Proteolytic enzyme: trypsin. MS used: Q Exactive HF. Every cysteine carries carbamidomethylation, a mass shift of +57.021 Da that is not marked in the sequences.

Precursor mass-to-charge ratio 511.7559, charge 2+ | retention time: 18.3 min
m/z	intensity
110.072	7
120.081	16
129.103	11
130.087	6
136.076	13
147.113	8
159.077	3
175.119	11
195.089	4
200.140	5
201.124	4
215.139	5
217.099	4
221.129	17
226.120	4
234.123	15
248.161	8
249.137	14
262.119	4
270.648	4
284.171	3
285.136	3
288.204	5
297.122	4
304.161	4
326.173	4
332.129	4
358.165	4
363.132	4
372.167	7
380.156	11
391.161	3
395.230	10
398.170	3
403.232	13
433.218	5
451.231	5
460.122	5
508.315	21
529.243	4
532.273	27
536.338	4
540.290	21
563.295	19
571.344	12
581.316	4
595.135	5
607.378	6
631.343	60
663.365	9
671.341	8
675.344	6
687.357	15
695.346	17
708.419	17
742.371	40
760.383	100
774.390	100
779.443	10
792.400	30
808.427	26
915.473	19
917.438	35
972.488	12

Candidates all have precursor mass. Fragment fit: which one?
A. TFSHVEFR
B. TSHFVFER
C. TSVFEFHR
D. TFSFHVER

TFSFHVER, candidate D.

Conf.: 0.95
Fragment annotation: 774.390 = y_6, 540.290 = y_4, 221.129 = a_2, 120.081 = immonium F, 687.357 = y_5, 403.232 = y_3, 175.119 = y_1, 110.072 = immonium H, 372.167 = int SFH, 270.648 = y_4 2+, 304.161 = y_2